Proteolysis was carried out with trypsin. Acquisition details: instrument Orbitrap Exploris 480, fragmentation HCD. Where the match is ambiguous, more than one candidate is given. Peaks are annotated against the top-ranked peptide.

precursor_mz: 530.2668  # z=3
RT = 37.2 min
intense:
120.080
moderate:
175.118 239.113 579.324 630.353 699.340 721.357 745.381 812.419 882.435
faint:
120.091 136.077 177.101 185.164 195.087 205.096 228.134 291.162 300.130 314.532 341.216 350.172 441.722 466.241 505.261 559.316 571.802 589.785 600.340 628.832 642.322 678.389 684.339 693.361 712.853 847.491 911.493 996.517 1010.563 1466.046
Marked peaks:
120.080: immonium F
175.118: y1
177.101: a2
205.096: b2
228.134: internal-AGV
300.130: internal-GQN
341.216: internal-AGVI
441.722: y8(2+)
559.316: y5
571.802: y10(2+)
630.353: y6
684.339: y12-NH3(2+)
712.853: y13-NH3(2+)
721.357: y13(2+)
745.381: y7
882.435: y8
Best candidate: FGQNFLHDAGVIDR (prob. 0.99)
Modified residues: none | Molecular formula: C71H105N21O21 | Precursor mass error: -0.5 ppm | Explained intensity: 60% | Neutral mass: 1587.779 Da | Order taken from the database: Q3-N4, F5-L6, G10-D13